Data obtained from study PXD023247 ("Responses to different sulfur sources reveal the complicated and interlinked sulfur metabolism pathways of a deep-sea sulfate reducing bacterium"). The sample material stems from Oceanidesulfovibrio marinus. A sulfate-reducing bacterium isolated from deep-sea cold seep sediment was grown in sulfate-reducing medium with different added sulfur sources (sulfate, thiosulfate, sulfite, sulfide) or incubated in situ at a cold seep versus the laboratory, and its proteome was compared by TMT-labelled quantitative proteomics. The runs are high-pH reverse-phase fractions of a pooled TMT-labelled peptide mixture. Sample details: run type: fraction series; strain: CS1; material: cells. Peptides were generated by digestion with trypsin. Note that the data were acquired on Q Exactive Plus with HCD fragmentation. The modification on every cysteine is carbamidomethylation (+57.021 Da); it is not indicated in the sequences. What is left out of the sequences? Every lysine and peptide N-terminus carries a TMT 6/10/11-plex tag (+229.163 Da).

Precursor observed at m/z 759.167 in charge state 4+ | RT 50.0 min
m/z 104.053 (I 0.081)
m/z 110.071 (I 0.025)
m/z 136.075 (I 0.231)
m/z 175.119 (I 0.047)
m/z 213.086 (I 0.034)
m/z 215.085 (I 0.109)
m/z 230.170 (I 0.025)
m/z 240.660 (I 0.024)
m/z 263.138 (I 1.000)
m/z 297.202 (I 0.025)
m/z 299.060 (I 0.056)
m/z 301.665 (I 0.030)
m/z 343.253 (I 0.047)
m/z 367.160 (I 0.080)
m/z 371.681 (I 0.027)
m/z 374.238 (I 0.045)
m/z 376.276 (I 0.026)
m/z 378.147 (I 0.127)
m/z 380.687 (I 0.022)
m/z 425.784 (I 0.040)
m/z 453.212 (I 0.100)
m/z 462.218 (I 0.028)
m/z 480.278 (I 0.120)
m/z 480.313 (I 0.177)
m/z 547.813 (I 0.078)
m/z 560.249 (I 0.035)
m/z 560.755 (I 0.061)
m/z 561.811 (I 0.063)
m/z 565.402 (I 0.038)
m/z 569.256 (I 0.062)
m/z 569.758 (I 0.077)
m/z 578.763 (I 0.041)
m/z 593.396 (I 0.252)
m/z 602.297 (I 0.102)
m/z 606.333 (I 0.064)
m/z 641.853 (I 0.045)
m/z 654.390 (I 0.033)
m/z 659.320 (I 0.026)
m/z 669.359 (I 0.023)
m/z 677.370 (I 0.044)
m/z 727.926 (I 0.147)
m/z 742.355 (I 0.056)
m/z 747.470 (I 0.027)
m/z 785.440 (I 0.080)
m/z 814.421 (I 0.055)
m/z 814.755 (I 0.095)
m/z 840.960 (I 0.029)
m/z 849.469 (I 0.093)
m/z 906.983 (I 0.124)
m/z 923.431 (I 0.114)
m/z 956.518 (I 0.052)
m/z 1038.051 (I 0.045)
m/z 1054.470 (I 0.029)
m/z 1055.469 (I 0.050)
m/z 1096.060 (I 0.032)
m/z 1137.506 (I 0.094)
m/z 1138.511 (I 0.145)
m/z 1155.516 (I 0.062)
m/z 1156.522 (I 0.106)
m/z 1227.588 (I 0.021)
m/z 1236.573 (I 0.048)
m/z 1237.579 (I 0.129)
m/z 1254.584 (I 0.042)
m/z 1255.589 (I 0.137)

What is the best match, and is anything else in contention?
LHLPGPDYVDQN[Deamidated]FLQTDRPIPVIR
Est. probability: 98%
Close rivals: none

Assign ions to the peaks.
- Imm-H, 110.07
- Imm-Y, 136.08
- y1, 175.12
- tag ion, 230.17
- b2^2, 240.66
- b3^2, 297.20
- b1, 343.25
- internal PGPD, 367.16
- b5^2, 374.24
- y7^2, 425.78
- b7^2, 480.28
- b2, 480.31
- b8^2, 561.81
- a3, 565.40
- b3, 593.40
- y11^2, 654.39
- y12^2, 727.93
- b5, 747.47
- y13^2, 785.44
- y21^3, 814.42
- y21^3+i, 814.76
- y14-NH3^2, 840.96
- y14^2, 849.47
- y15^2, 906.98
- y16^2, 956.52
- y17^2, 1038.05

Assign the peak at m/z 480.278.
Peak at m/z 480.278, assigned b7^2: the first 7 residues (LHLPGPD), charge 2+.